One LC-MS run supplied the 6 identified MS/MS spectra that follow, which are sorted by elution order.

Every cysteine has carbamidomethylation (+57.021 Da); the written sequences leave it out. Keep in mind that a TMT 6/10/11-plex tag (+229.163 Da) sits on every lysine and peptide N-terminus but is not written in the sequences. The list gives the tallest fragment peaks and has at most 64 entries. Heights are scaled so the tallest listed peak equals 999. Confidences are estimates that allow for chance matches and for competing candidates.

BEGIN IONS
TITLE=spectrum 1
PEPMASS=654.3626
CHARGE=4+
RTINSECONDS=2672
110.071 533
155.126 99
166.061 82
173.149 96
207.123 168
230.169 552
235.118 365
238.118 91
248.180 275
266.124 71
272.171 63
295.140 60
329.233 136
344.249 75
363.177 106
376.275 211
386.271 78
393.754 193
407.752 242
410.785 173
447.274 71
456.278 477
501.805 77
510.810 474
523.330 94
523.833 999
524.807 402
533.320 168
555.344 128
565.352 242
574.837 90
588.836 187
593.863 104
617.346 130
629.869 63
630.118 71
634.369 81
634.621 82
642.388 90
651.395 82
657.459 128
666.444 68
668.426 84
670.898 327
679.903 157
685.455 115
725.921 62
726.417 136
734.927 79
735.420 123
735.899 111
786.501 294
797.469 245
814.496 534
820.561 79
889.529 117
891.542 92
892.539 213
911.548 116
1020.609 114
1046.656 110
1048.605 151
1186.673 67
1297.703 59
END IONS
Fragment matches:
mz,ion
110.071,immonium H
207.123,internal PH-CO
230.169,whole tag
235.118,internal PH
266.124,internal HQ
363.177,internal PHQ
376.275,y(1)
386.271,b(1)
407.752,b(5)^2+
410.785,y(3)^2+
447.274,b(6)-H2O^2+
456.278,b(6)^2+
523.833,y(5)^2+
524.807,b(7)^2+
555.344,b(3)-NH3
565.352,y(6)-H3PO4^2+
588.836,b(8)^2+
593.863,y(7)-H3PO4^2+
617.346,b(9)^2+
629.869,precursor-H3PO4^4+
630.118,precursor-H3PO4^4+ M+1
642.388,y(8)-H3PO4^2+
657.459,a(4)
668.426,b(4)-NH3
670.898,y(9)-H3PO4^2+
685.455,b(4)
734.927,y(10)-H3PO4^2+
735.899,b(12)-H3PO4^2+
786.501,a(5)
797.469,b(5)-NH3
814.496,b(5)
820.561,y(3)
911.548,b(6)
1020.609,a(7)
1046.656,y(5)
1048.605,b(7)
Match: RVSLEPHQGPGT(ph)PESKK (almost certain)
Monoisotopic mass: 2613.4248 Da
Precursor mass error: -1.4 ppm
From protein: Nuclear mitotic apparatus protein 1 (NUMA1, Q14980)

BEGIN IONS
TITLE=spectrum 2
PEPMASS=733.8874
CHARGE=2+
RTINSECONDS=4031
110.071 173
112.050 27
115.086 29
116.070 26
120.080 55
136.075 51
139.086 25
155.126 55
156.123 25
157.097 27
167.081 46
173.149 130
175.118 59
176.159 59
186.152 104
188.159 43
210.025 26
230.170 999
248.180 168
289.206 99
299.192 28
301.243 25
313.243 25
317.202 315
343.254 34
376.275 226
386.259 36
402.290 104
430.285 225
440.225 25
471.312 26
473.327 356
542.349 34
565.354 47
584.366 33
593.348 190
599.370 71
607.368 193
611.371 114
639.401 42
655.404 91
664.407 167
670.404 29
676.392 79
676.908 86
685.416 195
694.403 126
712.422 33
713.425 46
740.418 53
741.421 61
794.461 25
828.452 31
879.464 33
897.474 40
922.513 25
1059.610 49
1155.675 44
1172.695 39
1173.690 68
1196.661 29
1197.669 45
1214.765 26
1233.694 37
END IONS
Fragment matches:
mz,ion
120.080,immonium F
136.075,immonium Y
230.170,whole tag
289.206,a(1)
317.202,b(1)
376.275,y(1)
402.290,a(2)
430.285,b(2)
473.327,y(2)
542.349,y(3)-H3PO4
565.354,a(3)
593.348,b(3)
712.422,a(4)
740.418,b(4)
Match: SIYFSS(ph)PK (highly likely); alternatively SIYFS(ph)SPK (less likely)
Same sequence; the site is what is uncertain.
Monoisotopic mass: 1465.7624 Da
Precursor mass error: -1.5 ppm
From protein: DNA-3-methyladenine glycosylase (MPG, P29372)

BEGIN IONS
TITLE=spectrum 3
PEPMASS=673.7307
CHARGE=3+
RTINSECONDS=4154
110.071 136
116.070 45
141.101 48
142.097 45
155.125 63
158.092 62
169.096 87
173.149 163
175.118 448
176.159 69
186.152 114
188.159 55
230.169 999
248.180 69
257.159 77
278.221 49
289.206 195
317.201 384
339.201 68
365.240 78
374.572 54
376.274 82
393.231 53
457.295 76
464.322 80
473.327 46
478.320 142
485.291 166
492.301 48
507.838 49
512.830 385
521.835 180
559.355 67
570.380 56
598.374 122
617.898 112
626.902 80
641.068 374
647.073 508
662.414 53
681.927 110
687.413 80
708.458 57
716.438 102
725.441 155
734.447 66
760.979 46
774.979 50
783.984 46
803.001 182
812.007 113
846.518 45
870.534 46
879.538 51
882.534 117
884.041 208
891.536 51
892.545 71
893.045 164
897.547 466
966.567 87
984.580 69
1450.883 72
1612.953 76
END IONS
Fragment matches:
mz,ion
141.101,internal PA-CO
158.092,y(1)-NH3
169.096,internal PA
175.118,y(1)
230.169,whole tag
257.159,y(2)-NH3
289.206,a(1)
317.201,b(1)
339.201,internal PLQ
457.295,a(3)
478.320,b(5)^2+
485.291,b(3)
512.830,b(6)-H3PO4^2+
559.355,y(5)
570.380,a(4)
598.374,b(4)
617.898,b(8)-H3PO4^2+
641.068,precursor-H3PO4^3+
662.414,y(10)-H3PO4^2+
681.927,b(9)-H3PO4^2+
687.413,y(6)
725.441,b(10)-H3PO4^2+
774.979,b(11)-H3PO4^2+
803.001,y(13)-H3PO4^2+
879.538,y(8)-H2O
897.547,y(8)
966.567,y(9)-H3PO4
Match: SPALKS(ph)PLQSVVVR (almost certain)
Monoisotopic mass: 2018.1695 Da
Precursor mass error: +0.4 ppm
From protein: Thyroid hormone receptor-associated protein 3 (THRAP3, Q9Y2W1)

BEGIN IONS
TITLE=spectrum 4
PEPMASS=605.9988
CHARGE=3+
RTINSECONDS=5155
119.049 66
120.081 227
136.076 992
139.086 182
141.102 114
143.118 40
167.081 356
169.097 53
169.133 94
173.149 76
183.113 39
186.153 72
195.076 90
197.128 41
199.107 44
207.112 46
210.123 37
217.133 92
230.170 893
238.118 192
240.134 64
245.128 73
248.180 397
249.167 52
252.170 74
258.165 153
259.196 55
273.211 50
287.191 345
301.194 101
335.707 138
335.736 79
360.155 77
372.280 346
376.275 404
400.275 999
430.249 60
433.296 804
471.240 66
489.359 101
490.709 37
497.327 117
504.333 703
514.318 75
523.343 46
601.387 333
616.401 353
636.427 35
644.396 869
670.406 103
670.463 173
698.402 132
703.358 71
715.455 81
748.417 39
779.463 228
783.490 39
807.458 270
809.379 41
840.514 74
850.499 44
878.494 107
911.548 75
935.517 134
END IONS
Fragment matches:
mz,ion
120.081,immonium F
136.076,immonium Y
141.102,internal PA-CO
169.097,internal PA
217.133,internal PF-CO
230.170,whole tag
245.128,internal PF
259.196,a(1)
287.191,b(1)
301.194,y(4)^2+
335.707,y(5)-H3PO4^2+
372.280,a(2)
376.275,y(1)
400.275,b(2)
433.296,y(2)
497.327,b(3)
504.333,y(3)
601.387,y(4)
616.401,a(4)
644.396,b(4)
670.406,y(5)-H3PO4
779.463,a(5)
783.490,y(6)-H3PO4
807.458,b(5)
840.514,y(7)-H3PO4
850.499,a(6)
878.494,b(6)
911.548,y(8)-H3PO4
935.517,b(7)
Match: GLPFYAGLS(ph)PAGK (almost certain)
Monoisotopic mass: 1814.9738 Da
Precursor mass error: +0.4 ppm
From protein: MAX gene-associated protein (MGA, Q8IWI9)

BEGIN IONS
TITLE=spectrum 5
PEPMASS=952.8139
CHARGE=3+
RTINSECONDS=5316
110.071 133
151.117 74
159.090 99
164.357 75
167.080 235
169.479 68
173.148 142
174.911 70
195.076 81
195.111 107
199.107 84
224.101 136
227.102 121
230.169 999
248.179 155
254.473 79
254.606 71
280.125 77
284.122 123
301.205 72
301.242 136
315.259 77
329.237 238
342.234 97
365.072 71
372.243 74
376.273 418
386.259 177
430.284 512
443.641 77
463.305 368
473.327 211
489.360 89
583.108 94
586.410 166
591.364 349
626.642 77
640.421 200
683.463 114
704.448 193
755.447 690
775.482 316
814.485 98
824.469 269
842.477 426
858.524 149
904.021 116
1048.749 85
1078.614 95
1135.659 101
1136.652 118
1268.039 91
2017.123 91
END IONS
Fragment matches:
mz,ion
159.090,immonium W
195.111,internal PP
199.107,internal TP
227.102,internal PE
230.169,whole tag
284.122,internal PEG
301.242,a(1)
329.237,b(1)
376.273,y(1)
430.284,b(2)
463.305,y(2)
591.364,y(3)
640.421,b(4)
704.448,y(4)
755.447,b(5)
775.482,y(5)
814.485,a(6)
824.469,b(6)-H2O
842.477,b(6)
858.524,y(6)-CH4SO
1135.659,b(9)
1136.652,b(9) M+1
Match: VTPIDSPPVWS(ph)PEGYM(ox)ALQSK (highly likely); alternatively VTPIDSPPVWSPEGY(ph)M(ox)ALQSK (less likely)
Same sequence; the site is what is uncertain.
Monoisotopic mass: 2855.4222 Da
Precursor mass error: -0.8 ppm
From protein: Protein PRRC2B (PRRC2B, Q5JSZ5)

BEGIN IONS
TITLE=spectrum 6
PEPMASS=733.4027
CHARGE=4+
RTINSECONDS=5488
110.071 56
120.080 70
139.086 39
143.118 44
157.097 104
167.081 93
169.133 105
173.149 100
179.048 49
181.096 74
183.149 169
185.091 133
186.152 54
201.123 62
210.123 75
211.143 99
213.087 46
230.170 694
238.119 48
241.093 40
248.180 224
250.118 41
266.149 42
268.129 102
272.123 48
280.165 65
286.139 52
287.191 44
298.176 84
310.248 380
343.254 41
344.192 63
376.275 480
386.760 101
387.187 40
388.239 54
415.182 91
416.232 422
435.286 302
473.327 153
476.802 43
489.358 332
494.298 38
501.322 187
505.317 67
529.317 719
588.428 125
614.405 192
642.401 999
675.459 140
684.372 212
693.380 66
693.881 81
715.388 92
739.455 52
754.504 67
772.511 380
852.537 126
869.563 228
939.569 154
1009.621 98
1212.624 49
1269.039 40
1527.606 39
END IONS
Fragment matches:
mz,ion
157.097,internal VG
167.081,internal SP-H2O
183.149,internal IP-CO
185.091,internal SP
201.123,internal IS
211.143,internal IP
230.170,whole tag
268.129,internal PST-H2O
272.123,internal SPS
280.165,internal PIS-H2O
286.139,internal PST
287.191,b(1)
298.176,internal PIS
376.275,y(1)
386.760,y(5)^2+
387.187,internal TEVG
388.239,a(2)
415.182,internal PSTE
416.232,b(2)
435.286,y(6)^2+
476.802,y(7)-H3PO4^2+
489.358,y(2)
494.298,internal PPSVL
501.322,a(3)
505.317,y(8)-H3PO4^2+
529.317,b(3)
588.428,y(3)
614.405,a(4)
642.401,b(4)
675.459,y(4)
739.455,b(5)
754.504,y(5)-H2O
772.511,y(5)
852.537,b(6)
869.563,y(6)
939.569,b(7)
1009.621,y(8)-H3PO4
Match: GELIPISPSTEVGGSGIGT(ph)PPSVLK (highly likely)
Monoisotopic mass: 2929.5819 Da
Precursor mass error: -0.1 ppm
From protein: Myb-related protein B (MYBL2, P10244)

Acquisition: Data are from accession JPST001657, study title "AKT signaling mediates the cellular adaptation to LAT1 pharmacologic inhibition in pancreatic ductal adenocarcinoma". The sample originates from Homo sapiens. Cell lysates digested, labelled with tandem mass tags, phosphopeptides enriched by immobilized metal affinity chromatography (stepwise elution fractions); LC-MS/MS on a Q Exactive with MS2-based TMT quantitation. Digestion enzyme: trypsin. Note that the instrument was Q Exactive.